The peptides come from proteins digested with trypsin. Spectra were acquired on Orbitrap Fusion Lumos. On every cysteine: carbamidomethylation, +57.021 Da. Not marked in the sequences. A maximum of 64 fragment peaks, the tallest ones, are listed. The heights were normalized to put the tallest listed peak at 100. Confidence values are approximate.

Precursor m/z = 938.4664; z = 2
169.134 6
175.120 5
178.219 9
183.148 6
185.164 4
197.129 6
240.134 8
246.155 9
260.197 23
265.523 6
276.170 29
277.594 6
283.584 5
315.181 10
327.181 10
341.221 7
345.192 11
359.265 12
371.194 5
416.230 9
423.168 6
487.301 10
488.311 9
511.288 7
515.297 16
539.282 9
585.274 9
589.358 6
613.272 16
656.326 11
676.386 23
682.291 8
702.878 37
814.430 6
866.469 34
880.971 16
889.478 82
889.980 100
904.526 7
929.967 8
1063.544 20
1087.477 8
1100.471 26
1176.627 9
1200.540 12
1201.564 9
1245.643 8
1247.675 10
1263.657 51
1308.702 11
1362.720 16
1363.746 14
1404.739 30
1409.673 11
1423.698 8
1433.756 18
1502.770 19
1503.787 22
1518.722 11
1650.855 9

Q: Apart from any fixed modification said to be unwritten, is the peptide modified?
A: Yes. Present: phosphorylation on S3.

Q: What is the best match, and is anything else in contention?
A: KFS(ph)AVSLCNISTEVLK
Conf.: 0.98

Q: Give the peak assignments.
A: y2 at 260.197, y3 at 359.265, y4 at 488.311, y5 at 589.358, y6 at 676.386, y9 at 1063.544, y10 at 1176.627, y11 at 1263.657, y12 at 1362.720, y13 at 1433.756, b2 at 276.170, b5 at 613.272, b10 at 1200.540, y11-18 at 1245.643, y14-98 at 1502.770, b3-98 at 345.192, b4-98 at 416.230, b5-98 at 515.297, b6-18 at 682.291, a5 at 585.274, p-98^2+ at 889.478, p-98^2+ isotope at 889.980